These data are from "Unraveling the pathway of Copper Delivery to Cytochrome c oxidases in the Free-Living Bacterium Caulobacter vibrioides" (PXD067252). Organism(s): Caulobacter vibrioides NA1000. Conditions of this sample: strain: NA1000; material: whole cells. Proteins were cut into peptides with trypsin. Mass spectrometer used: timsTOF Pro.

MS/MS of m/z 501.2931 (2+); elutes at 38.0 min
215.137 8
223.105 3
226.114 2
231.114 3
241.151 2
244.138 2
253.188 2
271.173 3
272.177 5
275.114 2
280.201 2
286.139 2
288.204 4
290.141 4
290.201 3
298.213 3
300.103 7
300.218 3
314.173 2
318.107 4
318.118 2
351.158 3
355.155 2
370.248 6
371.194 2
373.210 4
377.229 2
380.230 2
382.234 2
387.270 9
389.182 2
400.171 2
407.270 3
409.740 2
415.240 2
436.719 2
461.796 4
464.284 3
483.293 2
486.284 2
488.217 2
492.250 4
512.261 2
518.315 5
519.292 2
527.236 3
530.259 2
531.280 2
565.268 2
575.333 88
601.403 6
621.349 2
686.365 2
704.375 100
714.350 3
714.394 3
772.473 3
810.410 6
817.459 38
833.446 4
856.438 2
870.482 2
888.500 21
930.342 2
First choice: LAIEGMVIR, 99%
Chemical formula: C44H80N12O12S
Cleavages seen: 7 of 8
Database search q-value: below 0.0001
Protein: GntR family transcriptional regulator (CCNA_00928, A0A0H3C4Y8)
Location: 65-73
Organism: Caulobacter vibrioides
Order not fixed by the main ion series: I8-R9
Peak labels:
271.173  y2-NH3
280.201  b3-H2O
288.204  y2
298.213  b3
314.173  int(AIE)
370.248  y3-NH3
371.194  int(AIEG)
387.270  y3
518.315  y4
575.333  y5
686.365  y6-H2O
704.375  y6
714.394  b7
817.459  y7
870.482  y8-H2O
888.500  y8